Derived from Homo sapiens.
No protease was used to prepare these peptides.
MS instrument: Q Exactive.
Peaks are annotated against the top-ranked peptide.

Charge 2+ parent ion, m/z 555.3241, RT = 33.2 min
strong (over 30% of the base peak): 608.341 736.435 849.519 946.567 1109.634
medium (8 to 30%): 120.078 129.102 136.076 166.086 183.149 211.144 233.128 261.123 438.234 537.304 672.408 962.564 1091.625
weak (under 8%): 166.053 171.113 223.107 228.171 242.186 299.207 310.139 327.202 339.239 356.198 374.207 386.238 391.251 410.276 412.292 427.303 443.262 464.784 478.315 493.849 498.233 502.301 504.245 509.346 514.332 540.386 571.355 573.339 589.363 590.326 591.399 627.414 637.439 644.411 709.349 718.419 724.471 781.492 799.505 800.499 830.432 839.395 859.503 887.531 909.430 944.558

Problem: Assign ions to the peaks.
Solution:
m/z 1109.634: p
m/z 946.567: y9
m/z 736.435: y7
m/z 849.519: y8
m/z 608.341: y6
m/z 261.123: b2
m/z 136.076: Imm-Y
m/z 438.234: y4
m/z 233.128: a2
m/z 183.149: int(PI-CO)
m/z 537.304: y5
m/z 166.086: y1
m/z 672.408: b6
m/z 211.144: int(PI)
m/z 573.339: b5
m/z 223.107: y2
m/z 374.207: b3
m/z 944.558: b9
m/z 427.303: int(KAVK)
m/z 800.499: b7
m/z 637.439: int(PIKAVK)
m/z 339.239: int(PIK)
m/z 509.346: int(PIKAV)
m/z 299.207: int(KAV)
m/z 887.531: b8
m/z 410.276: int(PIKA)
m/z 502.301: b4
m/z 310.139: y3
m/z 718.419: y7-H2O
m/z 228.171: int(VK)
m/z 644.411: a6
m/z 464.784: y9-H2O(2+)
m/z 386.238: int(AVKS)
m/z 242.186: int(IK)
m/z 356.198: b3-H2O
m/z 412.292: int(IKAV)
m/z 590.326: y6-H2O
m/z 171.113: int(AV)

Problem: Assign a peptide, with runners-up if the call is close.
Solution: YPIKAVKSGF 99%

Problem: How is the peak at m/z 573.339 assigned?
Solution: It is b5 at m/z 573.339: the first 5 residues (YPIKA), charge 1+.

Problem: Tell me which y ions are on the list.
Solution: y1, y2, y3, y4, y5, y6, y7, y8 and y9.

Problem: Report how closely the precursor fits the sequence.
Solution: Computed m/z 555.3213, giving +5.0 ppm error.